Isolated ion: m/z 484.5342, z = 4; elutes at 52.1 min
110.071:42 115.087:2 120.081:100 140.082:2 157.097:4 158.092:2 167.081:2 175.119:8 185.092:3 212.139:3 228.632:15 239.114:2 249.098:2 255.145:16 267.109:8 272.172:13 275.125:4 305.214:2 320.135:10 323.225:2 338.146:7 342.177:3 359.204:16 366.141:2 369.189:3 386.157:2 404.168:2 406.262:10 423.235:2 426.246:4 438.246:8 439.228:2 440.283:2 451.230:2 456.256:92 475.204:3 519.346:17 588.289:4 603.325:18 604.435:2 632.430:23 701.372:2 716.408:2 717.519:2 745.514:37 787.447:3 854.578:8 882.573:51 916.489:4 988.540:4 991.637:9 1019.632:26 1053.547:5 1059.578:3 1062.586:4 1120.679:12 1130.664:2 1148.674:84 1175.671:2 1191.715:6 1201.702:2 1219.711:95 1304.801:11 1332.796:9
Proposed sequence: (tmtpro)-TIIIHHEAIFPSPR (0.99)
Modified residues: a TMTpro tag on the N-terminus; Formula: C84[13C]7H144N22[15N]2O22; Precursor mass error: +0.7 ppm; Order not shown by the fragments: none
Ion assignments:
imm F	120.08
b8	1219.71
y4	456.26
b7	1148.67
b5	882.57
imm H	110.07
b4	745.51
b6	1019.63
b3	632.43
y5	603.33
b2	519.35
y3	359.20
y2-NH3	255.15
y4++	228.63
y2	272.17
a7	1120.68
a9	1304.80
b1	406.26
internal HEA-H2O	320.14
b9	1332.80
a6	991.64
a5	854.58
y1	175.12
y4-H2O	438.25
internal HE	267.11
internal HEA	338.15
a8	1191.72
y9	1053.55
internal HH	275.13
y8	916.49
internal PS-CO	157.10
internal PS	185.09
internal HHEA	475.20
y3-NH3	342.18
y7	787.45
y4-NH3	439.23
internal HHE-H2O	386.16
y6	716.41
b7-H2O	1130.66
a3	604.44
internal HE-CO	239.11
internal HHE	404.17
b8-H2O	1201.70
internal HEAI	451.23
internal PS-H2O	167.08
a4	717.52
internal HE-H2O	249.10
y1-NH3	158.09
intact tag	305.21

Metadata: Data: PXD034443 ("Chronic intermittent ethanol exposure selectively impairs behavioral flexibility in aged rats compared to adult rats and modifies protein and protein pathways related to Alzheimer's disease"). Sample: Rattus norvegicus. Experimental condition: material: hippocampus; time: aged (70 weeks old at start); tmt mix: ethanol gavage and water gavage rats; fraction: 12. Protease for the digest: trypsin. Spectra from Q Exactive HF.